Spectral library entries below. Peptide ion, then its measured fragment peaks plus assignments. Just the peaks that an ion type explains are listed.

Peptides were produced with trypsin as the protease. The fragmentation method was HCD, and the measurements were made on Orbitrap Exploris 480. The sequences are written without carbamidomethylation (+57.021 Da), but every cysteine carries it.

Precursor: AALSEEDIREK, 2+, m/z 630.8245
115.086:20 a2; 129.102:18 y1-H2O
130.086:4 y1-NH3; 143.081:25 b2
147.113:13 y1; 173.129:7 internal-LS-CO
183.113:4 internal-LS-H2O; 201.123:14 internal-LS
256.165:21 b3; 258.148:3 y2-H2O
276.158:4 y2; 325.186:5 b4-H2O
343.196:7 b4; 432.256:10 y3
450.727:3 y7-H2O++; 503.244:24 y8++
545.340:28 y4; 550.781:6 y9-H2O++
559.786:33 y9++; 595.307:13 y10++
621.818:6 precursor-H2O++; 660.364:14 y5
716.315:5 b7; 771.402:4 y6-H2O
789.411:31 y6; 900.439:3 y7-H2O
901.424:3 y7-NH3; 918.449:41 y7
987.473:8 y8-H2O; 1005.482:100 y8
1114.531:3 b10; 1118.558:21 y9
How sure: 99%

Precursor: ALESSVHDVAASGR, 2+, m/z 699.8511
110.071:6 H immonium; 157.133:41 a2
185.128:38 b2; 230.113:7 internal-AAS
253.091:5 internal-HD; 314.170:14 b3
319.171:8 y3; 390.210:10 y4
401.203:6 b4; 406.702:17 y8++
461.246:26 y5; 470.224:12 b5-H2O
488.231:6 b5; 499.755:7 y10++
543.270:25 y11++; 560.312:25 y6
569.293:11 b6-H2O; 587.300:4 b6
598.785:8 y12-H2O++; 607.789:28 y12++
664.341:10 y13++; 675.340:45 y7
690.844:15 precursor-H2O++; 696.369:6 a7
724.357:10 b7; 812.399:100 y8
839.389:15 b8; 911.468:23 y9
938.453:10 b9; 998.496:23 y10
1009.500:8 b10; 1080.521:5 b11
1085.530:32 y11; 1214.576:23 y12
How sure: 99%